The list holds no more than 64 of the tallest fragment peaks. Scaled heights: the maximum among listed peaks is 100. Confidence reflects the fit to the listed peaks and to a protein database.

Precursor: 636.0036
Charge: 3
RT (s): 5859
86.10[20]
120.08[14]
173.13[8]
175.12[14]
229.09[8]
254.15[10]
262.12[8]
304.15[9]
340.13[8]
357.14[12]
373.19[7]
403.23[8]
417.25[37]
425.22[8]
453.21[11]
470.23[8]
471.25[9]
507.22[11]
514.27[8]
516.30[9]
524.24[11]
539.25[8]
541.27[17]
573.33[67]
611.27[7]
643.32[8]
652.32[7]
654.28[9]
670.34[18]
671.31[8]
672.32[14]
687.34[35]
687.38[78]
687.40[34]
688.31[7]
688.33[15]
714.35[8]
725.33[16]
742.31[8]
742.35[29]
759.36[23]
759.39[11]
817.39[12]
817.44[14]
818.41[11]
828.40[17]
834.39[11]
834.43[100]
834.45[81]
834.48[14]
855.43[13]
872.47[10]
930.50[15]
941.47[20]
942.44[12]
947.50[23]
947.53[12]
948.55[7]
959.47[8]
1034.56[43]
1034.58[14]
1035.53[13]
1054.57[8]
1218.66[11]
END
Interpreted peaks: F immonium (120.08); y1 (175.12); b2 (229.09); internal FN (262.12); b3-NH3 (340.13); internal LAFA (403.23); y3 (417.25); b4-NH3 (453.21); b4 (470.23); b5-NH3 (524.24); b5 (541.27); y5 (573.33); b6-H2O (670.34); b6-NH3 (671.31); y6 (687.38); b7-NH3 (742.35); b7 (759.39); y7-NH3 (817.44); y7 (834.45); b8-NH3 (855.43); b8 (872.47); y8-NH3 (930.50); b9-H2O (941.47); y8 (947.53); y9 (1034.56); b10-H2O (1054.57); y11 (1218.66)
Peptide candidates:
1. NNQLAFALSLFNGVLER | confident, 99%
Formula: C86H136N24O25
Calculated mass: 1905.0108 Da
Measured neutral mass: 1904.989 Da
Order not shown by the fragments: Q3-L4, G13-V14, L15-E16

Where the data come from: The sample: organism: Helicobacter pylori. Enzymatic digestion was performed using trypsin.